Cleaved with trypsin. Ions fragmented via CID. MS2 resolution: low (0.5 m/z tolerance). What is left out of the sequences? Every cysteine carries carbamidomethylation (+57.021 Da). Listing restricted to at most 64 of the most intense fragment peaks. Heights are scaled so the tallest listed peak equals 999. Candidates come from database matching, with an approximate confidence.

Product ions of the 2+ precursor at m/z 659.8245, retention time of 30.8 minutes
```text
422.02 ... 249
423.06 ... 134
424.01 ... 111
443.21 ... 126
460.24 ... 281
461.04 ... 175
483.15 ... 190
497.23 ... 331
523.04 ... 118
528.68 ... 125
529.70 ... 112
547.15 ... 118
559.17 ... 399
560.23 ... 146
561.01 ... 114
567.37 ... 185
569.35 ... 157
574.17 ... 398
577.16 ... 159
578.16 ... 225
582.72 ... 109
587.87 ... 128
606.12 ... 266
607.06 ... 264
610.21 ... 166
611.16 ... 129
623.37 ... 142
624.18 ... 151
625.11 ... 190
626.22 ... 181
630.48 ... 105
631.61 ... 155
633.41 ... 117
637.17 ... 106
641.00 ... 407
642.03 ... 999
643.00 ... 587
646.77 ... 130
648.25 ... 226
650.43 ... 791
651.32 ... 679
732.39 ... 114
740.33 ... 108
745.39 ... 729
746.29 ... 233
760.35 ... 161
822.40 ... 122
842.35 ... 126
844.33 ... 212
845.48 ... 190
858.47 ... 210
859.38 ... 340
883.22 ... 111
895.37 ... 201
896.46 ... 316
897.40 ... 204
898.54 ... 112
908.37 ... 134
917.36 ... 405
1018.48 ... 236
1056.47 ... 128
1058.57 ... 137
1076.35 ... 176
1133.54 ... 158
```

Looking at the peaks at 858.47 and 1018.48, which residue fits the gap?
Peak-to-peak difference 160.01; matches cysteine (C) with carbamidomethylation, residue mass 160.03.

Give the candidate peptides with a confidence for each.
NADCISVVQQGK - 99%

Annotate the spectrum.
y4-17 or b4-18: 443.21
y4: 460.24
y5: 559.17
y5+i: 560.23
y10^2: 567.37
b5: 574.17
prec-18^2: 650.43
y7: 745.39
y7+i: 746.29
b7: 760.35
b8-17: 842.35
y8: 858.47
b8: 859.38
y9: 1018.48
y10: 1133.54

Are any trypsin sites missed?
Zero missed sites.